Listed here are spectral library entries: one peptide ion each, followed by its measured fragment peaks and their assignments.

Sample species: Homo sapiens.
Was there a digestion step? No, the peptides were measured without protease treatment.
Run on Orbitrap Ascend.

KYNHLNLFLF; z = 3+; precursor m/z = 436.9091
111.044 86
120.081 999 immonium F
123.080 102
129.102 73
133.086 371
137.060 109
149.097 70
153.055 70
155.071 91
166.086 323 y1
177.091 64
177.112 77
181.086 65
184.074 58
187.111 58
191.107 84
209.080 62
223.108 351
237.111 75
249.160 70
251.103 65
251.127 66
267.119 46
267.136 89
271.144 215
283.174 44
284.125 81
337.181 74
338.051 140
353.147 83
355.190 45
365.176 71
366.129 247
373.201 68
377.158 63
383.185 107
383.220 52
384.153 52
401.104 58
401.142 80
401.197 136
401.233 63
419.080 55
419.114 208
419.153 146
419.209 74
419.242 54
466.231 47
493.268 69
515.778 53 b8^2
543.269 49 b4
629.292 78
660.408 82
753.372 267 b6-NH3
759.473 99
770.399 380 b6
838.461 103
855.484 156 a7
883.479 439 b7
917.464 46
1002.555 139 a8
1030.546 96 b8
1163.724 44
1308.894 113
Certainty: high, 99%